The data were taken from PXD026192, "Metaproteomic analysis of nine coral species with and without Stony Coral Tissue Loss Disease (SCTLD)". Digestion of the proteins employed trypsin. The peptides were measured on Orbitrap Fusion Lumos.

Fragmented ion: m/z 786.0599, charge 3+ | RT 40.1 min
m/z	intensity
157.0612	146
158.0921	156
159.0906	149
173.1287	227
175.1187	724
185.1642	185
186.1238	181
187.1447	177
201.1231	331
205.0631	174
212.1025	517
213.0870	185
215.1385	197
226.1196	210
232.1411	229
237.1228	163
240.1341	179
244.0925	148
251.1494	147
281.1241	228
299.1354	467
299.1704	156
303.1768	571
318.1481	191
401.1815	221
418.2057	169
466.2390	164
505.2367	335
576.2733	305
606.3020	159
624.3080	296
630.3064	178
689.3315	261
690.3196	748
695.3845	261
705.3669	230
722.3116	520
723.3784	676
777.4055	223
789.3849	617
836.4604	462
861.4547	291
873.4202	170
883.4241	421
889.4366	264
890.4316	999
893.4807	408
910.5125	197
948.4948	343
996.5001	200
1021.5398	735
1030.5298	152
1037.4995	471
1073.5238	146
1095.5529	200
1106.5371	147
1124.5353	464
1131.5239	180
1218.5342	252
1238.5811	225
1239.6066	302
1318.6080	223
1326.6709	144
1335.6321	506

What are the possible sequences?
GTGLHSAVLGQPNSFTVNASN(+0.98)AGR (prob. 0.99)

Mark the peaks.
890.4316 -> y9 | 690.3196 -> y7 | 1021.5398 -> b11 | 175.1187 -> y1 | 723.3784 -> b8 | 789.3849 -> y8 | 303.1768 -> y3 | 212.1025 -> internal PN | 1335.6321 -> y13 | 1037.4995 -> y10 | 299.1354 -> internal PNS | 1124.5353 -> y11 | 836.4604 -> b9 | 893.4807 -> b10 | 505.2367 -> y5 | 201.1231 -> internal TV | 576.2733 -> y6 | 624.3080 -> b7 | 695.3845 -> a8 | 705.3669 -> b8-H2O | 232.1411 -> y2 | 281.1241 -> internal PNS-H2O | 173.1287 -> internal TV-CO | 1238.5811 -> y12 | 1318.6080 -> y13-NH3 | 401.1815 -> y4-NH3 | 226.1196 -> internal QP | 418.2057 -> y4 | 466.2390 -> b5 | 606.3020 -> b7-H2O | 299.1704 -> internal LGQ | 158.0921 -> y1-NH3 | 244.0925 -> internal N(+0.98)AG | 251.1494 -> internal LH

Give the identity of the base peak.
The peak at m/z 890.4316 is y9: the last 9 residues (TVNASNAGR), charge 1+.

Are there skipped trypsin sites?
There are none.